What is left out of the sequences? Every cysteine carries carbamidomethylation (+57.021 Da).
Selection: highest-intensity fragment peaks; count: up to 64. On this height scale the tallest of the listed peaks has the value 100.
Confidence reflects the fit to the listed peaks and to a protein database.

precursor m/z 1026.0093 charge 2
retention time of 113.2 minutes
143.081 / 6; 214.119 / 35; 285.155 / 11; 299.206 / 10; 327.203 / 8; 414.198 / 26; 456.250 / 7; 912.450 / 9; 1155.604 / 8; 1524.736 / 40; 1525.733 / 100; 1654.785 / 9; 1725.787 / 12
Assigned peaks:
y8 912.450
y14 1524.736
b2 +AA 143.081
b3 +A 214.119
b4 +I 327.203
a4 299.206
Top hit: AAAIAEPGTDIEGELFGFSR (prob. 90%)
PTMs: none | Elemental formula: C91H139N23O31 | Share of listed intensity explained: 39% | Cleavages seen: 5 of 19 | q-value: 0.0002 | Order not shown by the fragments: A5-E6, P7-E12, G13-R20

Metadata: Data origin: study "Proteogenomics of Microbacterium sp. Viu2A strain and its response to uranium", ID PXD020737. The sample comes from Microbacterium sp. Recorded for this sample: strain: Viu2A. Enzyme used for proteolysis: trypsin. Instrument: Q Exactive HF.